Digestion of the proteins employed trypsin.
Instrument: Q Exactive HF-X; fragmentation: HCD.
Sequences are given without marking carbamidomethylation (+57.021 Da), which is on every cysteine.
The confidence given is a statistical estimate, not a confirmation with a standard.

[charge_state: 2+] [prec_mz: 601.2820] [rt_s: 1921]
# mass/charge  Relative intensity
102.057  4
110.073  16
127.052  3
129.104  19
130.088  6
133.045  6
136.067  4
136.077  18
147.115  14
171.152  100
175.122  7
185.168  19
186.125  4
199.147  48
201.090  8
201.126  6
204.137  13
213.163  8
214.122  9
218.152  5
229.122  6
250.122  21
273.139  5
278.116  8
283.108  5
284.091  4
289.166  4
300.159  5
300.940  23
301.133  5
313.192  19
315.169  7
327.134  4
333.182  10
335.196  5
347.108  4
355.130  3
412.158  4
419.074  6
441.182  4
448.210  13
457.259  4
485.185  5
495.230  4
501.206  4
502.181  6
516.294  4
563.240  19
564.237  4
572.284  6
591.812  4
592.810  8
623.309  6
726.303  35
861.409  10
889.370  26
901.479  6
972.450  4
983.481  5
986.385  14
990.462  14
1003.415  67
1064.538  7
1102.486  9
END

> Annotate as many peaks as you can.
imm(E) 102.057 | y_1-H2O+ 129.104 | y_1-NH3+ 130.088 | imm(Y) 136.077 | y_1+ 147.115 | a_2+ 171.152 | y_2-H2O+ 186.125 | b_2+ 199.147 | y_2+ 204.137 | internal-VN 214.122 | internal-NY-CO 250.122 | internal-NY 278.116 | b_3+ 313.192 | y_3-H2O+ 315.169 | y_3+ 333.182 | internal-NYY 441.182 | y_4+ 448.210 | y_5+ 563.240 | y_6+ 726.303 | y_7+ 889.370 | y_8-NH3+ 986.385 | y_8+ 1003.415 | y_9+ 1102.486

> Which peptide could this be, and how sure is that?
1. VVNYYDDEGK (0.99)

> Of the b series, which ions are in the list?
b2 and b3.